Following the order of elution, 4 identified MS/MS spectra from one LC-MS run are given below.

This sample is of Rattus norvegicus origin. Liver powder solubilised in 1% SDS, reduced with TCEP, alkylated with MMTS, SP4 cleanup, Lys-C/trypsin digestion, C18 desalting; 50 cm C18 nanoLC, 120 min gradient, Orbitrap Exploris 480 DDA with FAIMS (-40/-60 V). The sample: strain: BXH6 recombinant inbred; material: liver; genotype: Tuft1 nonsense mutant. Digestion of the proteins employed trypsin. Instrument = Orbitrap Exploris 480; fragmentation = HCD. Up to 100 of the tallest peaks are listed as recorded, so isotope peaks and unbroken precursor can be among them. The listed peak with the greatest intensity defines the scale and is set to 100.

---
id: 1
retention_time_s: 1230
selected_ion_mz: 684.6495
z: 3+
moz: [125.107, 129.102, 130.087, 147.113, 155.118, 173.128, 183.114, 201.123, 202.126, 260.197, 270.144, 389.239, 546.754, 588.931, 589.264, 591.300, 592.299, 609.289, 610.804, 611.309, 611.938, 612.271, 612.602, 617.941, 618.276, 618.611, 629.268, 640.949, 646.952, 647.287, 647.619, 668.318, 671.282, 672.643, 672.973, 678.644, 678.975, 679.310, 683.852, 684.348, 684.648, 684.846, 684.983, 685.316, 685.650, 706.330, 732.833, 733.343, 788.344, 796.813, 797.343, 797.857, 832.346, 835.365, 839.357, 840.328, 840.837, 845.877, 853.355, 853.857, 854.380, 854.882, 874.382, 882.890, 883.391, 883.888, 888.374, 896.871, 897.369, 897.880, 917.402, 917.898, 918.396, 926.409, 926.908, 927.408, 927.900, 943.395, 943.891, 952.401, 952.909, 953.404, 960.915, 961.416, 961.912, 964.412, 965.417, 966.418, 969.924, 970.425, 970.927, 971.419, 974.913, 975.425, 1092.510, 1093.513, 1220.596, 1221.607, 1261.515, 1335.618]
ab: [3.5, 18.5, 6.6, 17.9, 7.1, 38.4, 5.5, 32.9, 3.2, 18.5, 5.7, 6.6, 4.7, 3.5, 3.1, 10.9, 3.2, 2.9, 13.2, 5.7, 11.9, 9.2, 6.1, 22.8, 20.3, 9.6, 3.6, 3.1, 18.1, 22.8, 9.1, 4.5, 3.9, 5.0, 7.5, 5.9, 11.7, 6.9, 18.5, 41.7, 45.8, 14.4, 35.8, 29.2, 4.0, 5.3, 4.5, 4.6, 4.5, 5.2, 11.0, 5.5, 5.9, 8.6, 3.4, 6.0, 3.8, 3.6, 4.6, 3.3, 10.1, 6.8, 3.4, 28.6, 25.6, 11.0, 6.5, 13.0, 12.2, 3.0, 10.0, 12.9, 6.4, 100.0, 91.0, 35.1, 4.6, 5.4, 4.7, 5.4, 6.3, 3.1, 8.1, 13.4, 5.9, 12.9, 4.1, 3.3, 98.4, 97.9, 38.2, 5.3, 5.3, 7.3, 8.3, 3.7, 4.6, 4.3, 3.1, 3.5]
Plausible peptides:
1. LSSGNEEDKKEEDSDEIK - 99%
Precursor error: +4.3 ppm
Bonds covered: 15 of 17
Labelled peaks: 147.113 = y1; 260.197 = y2; 389.239 = y3; 591.300 = y5; 706.330 = y6; 835.365 = y7; 964.412 = y8; 1092.510 = y9; 546.754 = y9++; 1220.596 = y10; 610.804 = y10++; 1335.618 = y11; 668.318 = y11++; 732.833 = y12++; 854.380 = y14++; 882.890 = y15++; 588.931 = y15+++; 926.409 = y16++; 617.941 = y16+++; 969.924 = y17++; 646.952 = y17+++; 201.123 = b2; 609.289 = b11++; 896.871 = b16++; 129.102 = y1-H2O; 130.087 = y1-NH3; 788.344 = y13-H2O++; 845.877 = y14-NH3++; 874.382 = y15-NH3++; 917.402 = y16-H2O++; 917.898 = y16-NH3++; 960.915 = y17-H2O++; 961.416 = y17-NH3++; 183.114 = b2-H2O; 270.144 = b3-H2O; 943.395 = b9-NH3; 173.128 = a2; 678.644 = precursor-H2O+++; 678.975 = precursor-NH3+++; 684.648 = precursor+++; 202.126 = b2 iso1; 589.264 = y15+++ iso1; 592.299 = y5 iso1; 611.309 = y10++ iso1; 618.276 = y16+++ iso1; 618.611 = y16+++ iso2; 647.287 = y17+++ iso1; 647.619 = y17+++ iso2; 679.310 = precursor-NH3+++ iso1; 684.983 = precursor+++ iso1; 685.316 = precursor+++ iso2; 685.650 = precursor+++ iso3; 854.882 = y14++ iso1; 883.391 = y15++ iso1; 883.888 = y15++ iso2; 897.369 = b16++ iso1; 918.396 = y16-NH3++ iso1; 926.908 = y16++ iso1; 927.408 = y16++ iso2; 961.912 = y17-NH3++ iso1; 965.417 = y8 iso1; 966.418 = y8 iso2; 970.425 = y17++ iso1; 970.927 = y17++ iso2; 1093.513 = y9 iso1; 1221.607 = y10 iso1

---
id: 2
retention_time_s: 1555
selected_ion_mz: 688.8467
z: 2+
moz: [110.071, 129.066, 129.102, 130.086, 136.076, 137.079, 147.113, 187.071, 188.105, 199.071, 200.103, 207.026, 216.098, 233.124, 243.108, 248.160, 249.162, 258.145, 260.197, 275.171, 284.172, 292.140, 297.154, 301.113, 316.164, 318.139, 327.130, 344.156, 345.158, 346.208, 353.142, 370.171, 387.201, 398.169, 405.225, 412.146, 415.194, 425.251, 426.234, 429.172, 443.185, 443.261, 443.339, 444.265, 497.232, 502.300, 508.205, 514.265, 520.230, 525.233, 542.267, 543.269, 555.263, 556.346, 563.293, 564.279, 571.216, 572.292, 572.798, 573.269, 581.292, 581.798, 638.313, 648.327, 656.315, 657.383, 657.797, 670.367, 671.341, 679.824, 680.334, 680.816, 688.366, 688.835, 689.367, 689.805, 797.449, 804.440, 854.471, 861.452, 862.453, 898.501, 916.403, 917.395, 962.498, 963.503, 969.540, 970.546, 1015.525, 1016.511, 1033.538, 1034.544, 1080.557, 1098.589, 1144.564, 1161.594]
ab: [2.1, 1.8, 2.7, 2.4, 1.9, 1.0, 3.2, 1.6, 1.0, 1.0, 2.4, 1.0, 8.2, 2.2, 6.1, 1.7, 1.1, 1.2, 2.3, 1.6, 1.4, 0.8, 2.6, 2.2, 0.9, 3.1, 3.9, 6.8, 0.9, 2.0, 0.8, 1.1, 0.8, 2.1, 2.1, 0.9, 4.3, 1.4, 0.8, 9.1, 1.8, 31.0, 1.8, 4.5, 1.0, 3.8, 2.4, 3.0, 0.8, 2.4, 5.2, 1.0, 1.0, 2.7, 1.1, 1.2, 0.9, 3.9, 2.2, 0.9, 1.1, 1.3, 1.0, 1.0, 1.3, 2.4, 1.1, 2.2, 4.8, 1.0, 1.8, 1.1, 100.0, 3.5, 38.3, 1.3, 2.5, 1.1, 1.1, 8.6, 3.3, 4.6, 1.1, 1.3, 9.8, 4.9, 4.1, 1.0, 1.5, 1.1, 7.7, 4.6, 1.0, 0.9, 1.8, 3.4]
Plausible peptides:
1. TNQATGM(+15.99)TLPAQK - 99%
Precursor error: +1.7 ppm
Bonds covered: 12 of 12
Labelled peaks: 147.113 = y1; 275.171 = y2; 346.208 = y3; 443.261 = y4; 556.346 = y5; 657.383 = y6; 804.440 = y7; 861.452 = y8; 962.498 = y9; 1033.538 = y10; 1161.594 = y11; 581.292 = y11++; 638.313 = y12++; 216.098 = b2; 344.156 = b3; 415.194 = b4; 573.269 = b6; 129.102 = y1-H2O; 130.086 = y1-NH3; 258.145 = y2-NH3; 425.251 = y4-H2O; 426.234 = y4-NH3; 797.449 = y8-CH4SO; 898.501 = y9-CH4SO; 969.540 = y10-CH4SO; 1015.525 = y10-H2O; 1016.511 = y10-NH3; 1144.564 = y11-NH3; 572.292 = y11-H2O++; 199.071 = b2-NH3; 327.130 = b3-NH3; 398.169 = b4-NH3; 917.395 = b9-NH3; 188.105 = a2; 316.164 = a3; 387.201 = a4; 680.334 = precursor-NH3++; 200.103 = int QA; 243.108 = int NQ; 297.154 = int PAQ; 345.158 = b3 iso1; 444.265 = y4 iso1; 572.798 = y11-H2O++ iso1; 581.798 = y11++ iso1; 862.453 = y8 iso1; 963.503 = y9 iso1; 970.546 = y10-CH4SO iso1; 1034.544 = y10 iso1

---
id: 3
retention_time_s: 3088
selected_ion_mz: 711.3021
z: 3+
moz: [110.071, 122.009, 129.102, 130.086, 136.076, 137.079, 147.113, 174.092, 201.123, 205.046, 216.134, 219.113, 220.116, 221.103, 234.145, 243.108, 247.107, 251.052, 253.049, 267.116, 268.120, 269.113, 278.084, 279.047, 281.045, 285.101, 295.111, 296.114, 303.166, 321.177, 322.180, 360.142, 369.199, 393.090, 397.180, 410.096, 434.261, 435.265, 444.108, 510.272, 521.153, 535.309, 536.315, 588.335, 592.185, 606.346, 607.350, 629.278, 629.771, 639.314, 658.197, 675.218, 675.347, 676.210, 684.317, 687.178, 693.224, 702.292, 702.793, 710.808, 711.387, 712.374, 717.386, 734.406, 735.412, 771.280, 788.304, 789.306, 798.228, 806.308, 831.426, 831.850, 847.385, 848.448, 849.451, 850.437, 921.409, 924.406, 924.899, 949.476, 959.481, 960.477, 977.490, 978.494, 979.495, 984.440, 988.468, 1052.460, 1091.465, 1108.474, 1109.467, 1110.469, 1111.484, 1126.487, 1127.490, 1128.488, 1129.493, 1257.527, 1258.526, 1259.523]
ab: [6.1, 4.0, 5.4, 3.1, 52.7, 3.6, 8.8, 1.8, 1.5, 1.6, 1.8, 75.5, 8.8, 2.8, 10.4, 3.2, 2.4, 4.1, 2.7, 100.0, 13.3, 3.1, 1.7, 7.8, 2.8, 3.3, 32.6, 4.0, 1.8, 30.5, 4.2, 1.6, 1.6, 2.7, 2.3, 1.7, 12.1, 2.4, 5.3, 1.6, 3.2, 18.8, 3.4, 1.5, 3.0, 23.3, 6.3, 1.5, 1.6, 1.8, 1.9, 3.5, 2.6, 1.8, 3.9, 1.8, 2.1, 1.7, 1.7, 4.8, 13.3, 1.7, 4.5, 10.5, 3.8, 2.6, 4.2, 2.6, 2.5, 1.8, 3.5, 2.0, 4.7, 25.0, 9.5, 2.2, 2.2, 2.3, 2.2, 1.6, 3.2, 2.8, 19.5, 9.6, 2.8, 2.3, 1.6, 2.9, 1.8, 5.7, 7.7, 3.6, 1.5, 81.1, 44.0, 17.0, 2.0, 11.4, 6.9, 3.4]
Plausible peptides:
1. M(+15.99)HSVGIC(+45.99)GSDVHYWEHGR - 90%
Precursor error: +1.0 ppm
Bonds covered: 5 of 17
Labelled peaks: 369.199 = y3; 684.317 = y5; 847.385 = y6; 984.440 = y7; 924.406 = y16++; 285.101 = b2; 221.103 = b2-CH4SO; 110.071 = imm. H; 136.076 = imm. Y; 137.079 = imm. Y iso1; 924.899 = y16++ iso1

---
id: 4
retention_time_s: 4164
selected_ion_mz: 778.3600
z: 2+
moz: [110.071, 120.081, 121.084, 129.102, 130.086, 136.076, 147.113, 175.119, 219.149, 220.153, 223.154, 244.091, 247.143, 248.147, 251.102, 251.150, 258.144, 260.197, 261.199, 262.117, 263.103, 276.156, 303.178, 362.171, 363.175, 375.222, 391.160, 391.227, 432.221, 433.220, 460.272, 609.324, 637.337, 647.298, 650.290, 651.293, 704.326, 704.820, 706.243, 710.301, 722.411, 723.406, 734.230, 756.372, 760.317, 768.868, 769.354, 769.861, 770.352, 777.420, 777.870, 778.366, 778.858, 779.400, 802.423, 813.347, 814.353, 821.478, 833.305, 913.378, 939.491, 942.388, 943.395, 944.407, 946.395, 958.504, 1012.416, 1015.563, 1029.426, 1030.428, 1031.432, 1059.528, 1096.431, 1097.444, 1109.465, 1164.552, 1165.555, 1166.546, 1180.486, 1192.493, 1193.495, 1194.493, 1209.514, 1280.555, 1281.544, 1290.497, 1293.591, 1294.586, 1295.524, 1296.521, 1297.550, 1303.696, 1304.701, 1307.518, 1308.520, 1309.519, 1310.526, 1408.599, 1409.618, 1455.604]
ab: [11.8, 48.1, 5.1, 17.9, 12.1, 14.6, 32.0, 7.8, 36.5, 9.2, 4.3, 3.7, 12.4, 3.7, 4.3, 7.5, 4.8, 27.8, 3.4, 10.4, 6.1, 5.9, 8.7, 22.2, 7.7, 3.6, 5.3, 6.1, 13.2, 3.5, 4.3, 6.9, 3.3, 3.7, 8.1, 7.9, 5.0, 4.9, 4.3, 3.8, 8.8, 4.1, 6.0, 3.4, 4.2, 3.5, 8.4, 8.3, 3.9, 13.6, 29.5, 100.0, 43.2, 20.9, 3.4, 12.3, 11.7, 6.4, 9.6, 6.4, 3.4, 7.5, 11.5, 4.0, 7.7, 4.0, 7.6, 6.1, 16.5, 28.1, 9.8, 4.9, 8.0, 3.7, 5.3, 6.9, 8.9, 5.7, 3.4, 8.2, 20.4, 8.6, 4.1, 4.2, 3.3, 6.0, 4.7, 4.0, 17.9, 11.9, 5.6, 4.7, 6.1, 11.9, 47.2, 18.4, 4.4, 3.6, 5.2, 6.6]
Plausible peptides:
1. FNEC(+45.99)GHVLYADIK as its M+1 isotope - 90%
Bonds covered: 11 of 12
Labelled peaks: 147.113 = y1; 260.197 = y2; 375.222 = y3; 609.324 = y5; 722.411 = y6; 821.478 = y7; 1015.563 = y9; 1164.552 = y10; 1293.591 = y11; 647.298 = y11++; 704.326 = y12++; 262.117 = b2; 391.160 = b3; 734.230 = b6; 833.305 = b7; 946.395 = b8; 1109.465 = b9; 1180.486 = b10; 1295.524 = b11; 1408.599 = b12; 129.102 = y1-H2O; 130.086 = y1-NH3; 706.243 = a6; 769.354 = precursor-NH3++; 110.071 = imm. H; 120.081 = imm. F; 136.076 = imm. Y; 121.084 = imm. F iso1; 261.199 = y2 iso1; 769.861 = precursor-NH3++ iso1; 1165.555 = y10 iso1; 1294.586 = y11 iso1; 1296.521 = b11 iso1
Probable co-eluting peptide: (-17.03)-QFDQDHNLDLAEK/2 at m/z 778.35, with 276.156 = y2; 460.272 = y4; 939.491 = y8; 1096.431 = b9; 1209.514 = b10; 1280.555 = b11